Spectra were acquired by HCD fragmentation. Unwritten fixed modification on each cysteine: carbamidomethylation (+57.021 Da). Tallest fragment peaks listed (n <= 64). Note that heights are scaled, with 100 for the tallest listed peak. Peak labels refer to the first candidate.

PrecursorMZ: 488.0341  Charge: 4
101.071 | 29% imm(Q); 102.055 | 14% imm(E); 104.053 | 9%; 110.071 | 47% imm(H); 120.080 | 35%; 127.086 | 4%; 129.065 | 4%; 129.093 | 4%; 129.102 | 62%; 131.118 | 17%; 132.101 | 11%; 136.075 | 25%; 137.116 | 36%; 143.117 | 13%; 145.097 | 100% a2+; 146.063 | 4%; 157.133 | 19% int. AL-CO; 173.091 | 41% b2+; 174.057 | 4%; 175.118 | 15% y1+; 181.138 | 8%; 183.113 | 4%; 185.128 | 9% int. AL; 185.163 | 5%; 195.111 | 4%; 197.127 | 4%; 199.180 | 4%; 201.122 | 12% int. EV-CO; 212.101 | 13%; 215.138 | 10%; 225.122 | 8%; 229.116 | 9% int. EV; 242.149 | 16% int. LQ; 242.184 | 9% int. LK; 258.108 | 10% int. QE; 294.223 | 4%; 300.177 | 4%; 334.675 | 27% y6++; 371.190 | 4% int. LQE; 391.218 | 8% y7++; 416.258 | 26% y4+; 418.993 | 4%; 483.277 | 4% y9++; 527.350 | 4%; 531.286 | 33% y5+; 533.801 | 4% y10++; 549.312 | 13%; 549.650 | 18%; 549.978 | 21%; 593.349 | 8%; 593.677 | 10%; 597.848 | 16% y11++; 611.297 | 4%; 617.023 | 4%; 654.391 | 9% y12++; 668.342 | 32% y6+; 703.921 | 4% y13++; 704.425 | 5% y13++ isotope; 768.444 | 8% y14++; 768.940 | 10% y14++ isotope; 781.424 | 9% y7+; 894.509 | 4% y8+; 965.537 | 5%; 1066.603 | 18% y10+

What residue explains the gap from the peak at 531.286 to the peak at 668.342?
Taking the difference yields 137.056, in agreement with histidine (H), residue mass 137.059.

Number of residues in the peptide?
The peptide is 18 residues long.

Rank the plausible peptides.
TALQEVLKTALIHDGLAR
Match probability: 99%

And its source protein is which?
Small ribosomal subunit protein eS12 (RPS12, P25398), residues 16 to 33.

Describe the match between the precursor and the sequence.
That is an error of -1.7 ppm, since the calculated m/z is 488.0349.